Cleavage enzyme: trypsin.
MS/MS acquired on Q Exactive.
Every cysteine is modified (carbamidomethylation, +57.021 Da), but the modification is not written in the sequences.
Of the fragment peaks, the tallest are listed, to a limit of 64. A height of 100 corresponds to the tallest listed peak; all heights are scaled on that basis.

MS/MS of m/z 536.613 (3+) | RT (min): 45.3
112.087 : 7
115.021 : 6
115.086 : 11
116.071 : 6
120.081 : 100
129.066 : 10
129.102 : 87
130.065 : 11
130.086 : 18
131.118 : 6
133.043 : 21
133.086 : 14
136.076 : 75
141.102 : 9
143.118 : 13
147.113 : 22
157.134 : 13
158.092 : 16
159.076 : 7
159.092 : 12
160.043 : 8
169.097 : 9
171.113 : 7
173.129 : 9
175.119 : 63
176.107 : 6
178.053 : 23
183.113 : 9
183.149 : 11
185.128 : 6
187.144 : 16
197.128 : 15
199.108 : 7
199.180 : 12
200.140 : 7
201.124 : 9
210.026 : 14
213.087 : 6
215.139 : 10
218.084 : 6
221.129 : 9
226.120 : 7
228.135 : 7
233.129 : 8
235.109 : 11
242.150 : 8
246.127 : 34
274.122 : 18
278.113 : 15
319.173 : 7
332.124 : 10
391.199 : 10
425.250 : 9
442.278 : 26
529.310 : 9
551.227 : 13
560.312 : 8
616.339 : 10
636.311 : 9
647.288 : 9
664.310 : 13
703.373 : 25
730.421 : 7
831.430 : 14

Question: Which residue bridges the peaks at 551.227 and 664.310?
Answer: They sit 113.083 apart, and that matches leucine or isoleucine (L/I) (residue mass 113.084).

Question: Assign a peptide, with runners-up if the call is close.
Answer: CIYNLLQSSSPAVR, probability 99%

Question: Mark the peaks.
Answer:
mz,ion
175.119,y1+
442.278,y4+
529.310,y5+
616.339,y6+
703.373,y7+
831.430,y8+
274.122,b2+
551.227,b4+
664.310,b5+
158.092,y1-NH3+
425.250,y4-NH3+
647.288,b5-NH3+
133.043,a1+
246.127,a2+
391.199,internal-IYN
112.087,imm(R-NH3)
136.076,imm(Y)